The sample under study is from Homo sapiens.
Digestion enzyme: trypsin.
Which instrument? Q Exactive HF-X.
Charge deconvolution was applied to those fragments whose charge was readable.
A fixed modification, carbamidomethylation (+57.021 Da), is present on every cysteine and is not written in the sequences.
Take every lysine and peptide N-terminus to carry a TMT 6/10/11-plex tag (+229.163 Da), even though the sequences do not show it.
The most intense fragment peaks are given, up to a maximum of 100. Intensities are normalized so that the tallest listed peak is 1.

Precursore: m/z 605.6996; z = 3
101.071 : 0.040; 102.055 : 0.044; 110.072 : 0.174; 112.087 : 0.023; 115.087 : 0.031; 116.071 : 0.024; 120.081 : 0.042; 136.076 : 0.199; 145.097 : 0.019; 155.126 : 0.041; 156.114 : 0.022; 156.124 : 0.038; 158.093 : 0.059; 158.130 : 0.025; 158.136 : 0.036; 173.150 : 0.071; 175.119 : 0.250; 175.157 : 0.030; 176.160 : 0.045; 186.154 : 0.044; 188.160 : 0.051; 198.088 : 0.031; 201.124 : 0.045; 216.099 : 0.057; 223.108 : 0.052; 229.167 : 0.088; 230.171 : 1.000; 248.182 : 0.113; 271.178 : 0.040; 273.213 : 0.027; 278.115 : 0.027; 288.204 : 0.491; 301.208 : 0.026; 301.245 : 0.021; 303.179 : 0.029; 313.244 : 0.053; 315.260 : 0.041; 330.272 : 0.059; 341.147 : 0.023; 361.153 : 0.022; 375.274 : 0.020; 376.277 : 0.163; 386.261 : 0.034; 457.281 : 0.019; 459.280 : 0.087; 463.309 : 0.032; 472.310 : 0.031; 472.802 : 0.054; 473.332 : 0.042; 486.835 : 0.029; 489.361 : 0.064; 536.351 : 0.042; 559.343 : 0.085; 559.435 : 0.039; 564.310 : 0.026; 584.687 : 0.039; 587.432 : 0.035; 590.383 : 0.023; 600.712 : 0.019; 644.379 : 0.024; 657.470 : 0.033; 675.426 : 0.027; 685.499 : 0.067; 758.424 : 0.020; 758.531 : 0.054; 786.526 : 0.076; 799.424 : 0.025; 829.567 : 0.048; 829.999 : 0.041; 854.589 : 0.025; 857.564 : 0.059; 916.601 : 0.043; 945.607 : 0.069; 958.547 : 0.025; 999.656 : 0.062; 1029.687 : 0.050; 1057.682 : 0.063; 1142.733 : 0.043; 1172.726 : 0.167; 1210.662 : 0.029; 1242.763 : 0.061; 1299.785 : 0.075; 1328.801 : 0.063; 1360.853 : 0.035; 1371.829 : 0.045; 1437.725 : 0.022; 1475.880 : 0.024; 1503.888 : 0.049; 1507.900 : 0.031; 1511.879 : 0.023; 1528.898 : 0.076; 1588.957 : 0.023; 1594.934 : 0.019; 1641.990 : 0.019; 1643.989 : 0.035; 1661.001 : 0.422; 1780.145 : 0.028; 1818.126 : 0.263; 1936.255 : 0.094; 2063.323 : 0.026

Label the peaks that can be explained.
{"175.119": "y1", "288.204": "y2", "644.379": "y6", "758.424": "y7", "587.432": "b1", "786.526": "b3", "857.564": "b4", "472.802": "b5^2", "1057.682": "b6", "1242.763": "b8", "1299.785": "b9", "158.093": "y1-NH3", "271.178": "y2-NH3", "1210.662": "y12-H2O", "559.435": "a1", "758.531": "a3", "829.567": "a4", "1029.687": "a6", "101.071": "Q immonium", "112.087": "R-NH3 immonium", "230.171": "cleaved tag"}

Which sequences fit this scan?
1. KAQASLNAGLDLR 0.99

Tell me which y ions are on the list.
y1, y2, y6 and y7.

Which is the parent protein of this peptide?
MOB kinase activator 3A (MOB3A, Q96BX8), residues 34 to 46.

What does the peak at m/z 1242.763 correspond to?
Identity of m/z 1242.763: b8 - the first 8 residues (KAQASLNA), charge 1+.